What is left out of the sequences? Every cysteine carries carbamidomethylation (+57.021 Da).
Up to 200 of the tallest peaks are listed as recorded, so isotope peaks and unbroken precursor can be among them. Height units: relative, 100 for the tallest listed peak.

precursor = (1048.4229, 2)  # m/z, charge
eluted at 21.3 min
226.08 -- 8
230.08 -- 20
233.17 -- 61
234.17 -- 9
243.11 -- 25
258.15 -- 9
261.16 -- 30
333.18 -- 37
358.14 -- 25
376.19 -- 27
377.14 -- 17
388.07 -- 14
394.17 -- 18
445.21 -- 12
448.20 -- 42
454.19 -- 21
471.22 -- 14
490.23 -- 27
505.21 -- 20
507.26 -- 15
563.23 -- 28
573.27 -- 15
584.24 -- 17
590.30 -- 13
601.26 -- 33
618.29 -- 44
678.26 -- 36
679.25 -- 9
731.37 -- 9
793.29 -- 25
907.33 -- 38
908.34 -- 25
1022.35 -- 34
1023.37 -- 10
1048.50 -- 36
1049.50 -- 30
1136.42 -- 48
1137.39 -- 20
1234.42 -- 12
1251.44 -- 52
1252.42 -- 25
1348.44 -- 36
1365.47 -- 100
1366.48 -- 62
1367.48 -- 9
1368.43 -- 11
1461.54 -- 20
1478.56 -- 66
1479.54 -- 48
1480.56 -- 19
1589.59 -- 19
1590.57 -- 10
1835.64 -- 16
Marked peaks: y3 333.18; y4 448.20; y5 563.23; y6 678.26; y7 793.29; y8 907.33; y9 1022.35; y10 1136.42; y11 1251.44; y12 1365.47; y13 1478.56; b2 261.16; b3 376.19; b4 490.23; b5 618.29; b6 731.37; y2-H2O 258.15; y11-NH3 1234.42; y12-NH3 1348.44; y13-NH3 1461.54; y14-NH3 1589.59; b5-NH3 601.26; a2 233.17; a5 590.30; int(DN) 230.08; int(NQ) 243.11; int(DNQ) 358.14; int(FDN) 377.14; int(DNQL) 471.22; int(FDNQ) 505.21; a2 13C 234.17; y8 13C 908.34; y9 13C 1023.37; y12 13C 1366.48; y12 13C2 1367.48
Best match: IFDNQLNDNDNDDDDGEK
Assignment confidence: firm
Next best: none
Modified residues: none; Formula: C83H122N24O40; Calculated mass: 2094.8250 Da; Mass error: +3.0 ppm; Explained intensity: 76%; Bonds covered: 14 of 17; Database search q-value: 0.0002; Measured neutral mass: 2094.831 Da; Stretches of unproven order: I1-F2, G16-K18

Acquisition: Recorded for this sample: organism: Plasmodium falciparum; strain: NF54; extract: streptavidin pull-down of biotinylated proteins; method: nanoLC-MS/MS Orbitrap Exploris 480 DDA positive mode. The proteins underwent trypsin digestion. The method of fragmentation was HCD.